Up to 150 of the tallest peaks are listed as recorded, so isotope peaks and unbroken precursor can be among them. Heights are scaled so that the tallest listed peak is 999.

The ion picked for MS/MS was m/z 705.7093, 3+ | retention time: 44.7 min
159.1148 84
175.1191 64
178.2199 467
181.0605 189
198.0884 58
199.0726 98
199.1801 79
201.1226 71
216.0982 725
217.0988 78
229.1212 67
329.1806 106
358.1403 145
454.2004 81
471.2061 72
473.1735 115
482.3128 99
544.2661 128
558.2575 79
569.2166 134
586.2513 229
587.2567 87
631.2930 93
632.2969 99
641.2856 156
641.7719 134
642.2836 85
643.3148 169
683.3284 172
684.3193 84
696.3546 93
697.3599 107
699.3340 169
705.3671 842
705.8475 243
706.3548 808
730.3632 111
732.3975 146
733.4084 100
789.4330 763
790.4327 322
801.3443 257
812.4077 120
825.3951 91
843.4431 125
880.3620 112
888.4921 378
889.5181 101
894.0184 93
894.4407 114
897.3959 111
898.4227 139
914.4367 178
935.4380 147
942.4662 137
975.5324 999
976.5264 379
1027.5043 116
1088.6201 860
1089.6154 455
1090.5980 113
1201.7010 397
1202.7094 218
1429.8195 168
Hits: {"SQIDNQDLILSVGYSHVVK": "99%"}
PTMs: none
Elemental formula: C93H151N25O31
Calculated mass: 2114.1008 Da
Precursor mass error: +2.5 ppm
Bond coverage: 12 of 18
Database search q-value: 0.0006
Residues whose order the peaks leave open: S1-Q2, D4-N5, Y14-S15, H16-K19
Assignments: 482.3128 is y4, 732.3975 is y6, 789.4330 is y7, 888.4921 is y8, 975.5324 is y9, 1088.6201 is y10, 1201.7010 is y11, 1429.8195 is y13, 216.0982 is b2, 329.1806 is b3, 558.2575 is b5, 801.3443 is b7, 914.4367 is b8, 1027.5043 is b9, 198.0884 is b2-H2O, 199.0726 is b2-NH3, 897.3959 is b8-NH3, 229.1212 is ID internal, 358.1403 is DNQ internal, 217.0988 is b2 isotope, 790.4327 is y7 isotope, 1089.6154 is y10 isotope, 1202.7094 is y11 isotope

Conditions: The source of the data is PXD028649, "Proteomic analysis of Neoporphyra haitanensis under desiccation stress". This one is from Pyropia haitanensis. The study asks how the intertidal red alga Neoporphyra haitanensis responds at the protein level to desiccation and rehydration cycling. Thalli were air-dried to set relative water contents and then rehydrated. These runs compare fully hydrated thalli with thalli dried to 5% relative water content, using label-free proteomics. Conditions of this sample: material: thalli; treatment: hydrated (control). The peptides come from proteins digested with trypsin. How were the spectra acquired? On Orbitrap Fusion Lumos, using HCD.